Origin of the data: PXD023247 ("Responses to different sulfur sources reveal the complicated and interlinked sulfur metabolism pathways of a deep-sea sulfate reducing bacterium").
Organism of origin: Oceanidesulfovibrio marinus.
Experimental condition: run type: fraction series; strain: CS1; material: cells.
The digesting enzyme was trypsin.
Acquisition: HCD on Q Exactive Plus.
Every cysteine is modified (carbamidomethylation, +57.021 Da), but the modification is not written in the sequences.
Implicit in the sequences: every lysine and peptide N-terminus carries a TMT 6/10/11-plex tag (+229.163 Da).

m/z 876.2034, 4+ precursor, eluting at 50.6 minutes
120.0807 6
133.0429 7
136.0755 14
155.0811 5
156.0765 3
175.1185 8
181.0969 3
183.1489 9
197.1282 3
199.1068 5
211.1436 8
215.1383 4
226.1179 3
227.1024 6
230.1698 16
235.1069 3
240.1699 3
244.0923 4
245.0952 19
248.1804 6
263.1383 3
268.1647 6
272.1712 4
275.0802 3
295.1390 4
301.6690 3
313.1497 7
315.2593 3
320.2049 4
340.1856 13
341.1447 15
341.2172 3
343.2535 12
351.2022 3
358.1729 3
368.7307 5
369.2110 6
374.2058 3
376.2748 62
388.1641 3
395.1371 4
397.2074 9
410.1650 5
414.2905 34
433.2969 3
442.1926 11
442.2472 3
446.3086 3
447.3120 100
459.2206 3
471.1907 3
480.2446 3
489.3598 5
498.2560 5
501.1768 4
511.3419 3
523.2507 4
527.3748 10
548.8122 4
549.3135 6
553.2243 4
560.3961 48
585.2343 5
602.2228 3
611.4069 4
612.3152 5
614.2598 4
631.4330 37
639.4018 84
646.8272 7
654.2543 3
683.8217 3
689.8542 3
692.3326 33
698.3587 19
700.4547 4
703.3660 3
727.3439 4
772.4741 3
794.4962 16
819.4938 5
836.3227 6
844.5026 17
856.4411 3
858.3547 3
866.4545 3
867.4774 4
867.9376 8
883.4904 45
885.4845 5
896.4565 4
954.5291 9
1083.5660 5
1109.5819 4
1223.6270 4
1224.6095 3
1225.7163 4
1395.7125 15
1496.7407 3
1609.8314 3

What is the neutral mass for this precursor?
That works out to 3500.784 Da: (m/z − 1.00728) × 4.

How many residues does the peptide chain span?
Length: 27 residues.

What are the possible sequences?
LAPQPM[Oxidation]PENCLLTGPLEPTNECYAIAK
Chance of being right: 99%

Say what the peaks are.
133.0429 C(cam) immonium
136.0755 Y immonium
155.0811 internal-GP
181.0969 internal-PT-H2O
183.1489 internal-PL-CO
197.1282 internal-LT-H2O
199.1068 internal-PT
211.1436 internal-PL
215.1383 internal-LT
226.1179 internal-PQ
227.1024 internal-PE
230.1698 intact tag
235.1069 internal-YA
244.0923 internal-EN
245.0952 internal-PM[Oxidation]
268.1647 internal-GPL
275.0802 internal-NC
295.1390 internal-PTN-H2O
313.1497 internal-PTN
315.2593 a1
340.1856 internal-PLE
341.1447 internal-PEN
343.2535 b1
369.2110 internal-LTGP
376.2748 y1
388.1641 internal-NCL
395.1371 internal-CYA
397.2074 internal-GPLE
414.2905 b2
442.1926 internal-EPTN
447.3120 y2
471.1907 internal-PM[Oxidation]PE
501.1768 internal-PENC
511.3419 b3
560.3961 y3
585.2343 internal-PM[Oxidation]PEN
602.2228 internal-PTNEC
611.4069 a4
614.2598 internal-PENCL
631.4330 y4
639.4018 b4
698.3587 y10²⁺
727.3439 internal-PENCLL
794.4962 y5
819.4938 b6-CH4SO
866.4545 b6-NH3
883.4904 b6
896.4565 y14²⁺
954.5291 y6
1083.5660 y7
1109.5819 b8
1223.6270 b9
1395.7125 y10
1496.7407 b11
1609.8314 b12

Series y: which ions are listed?
y1, y2, y3, y4, y5, y6, y7, y10 and y14.

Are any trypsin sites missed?
None were missed.

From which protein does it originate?
GDP-L-fucose synthase (fcl, A0A6P1ZLX3), residues 115 to 141.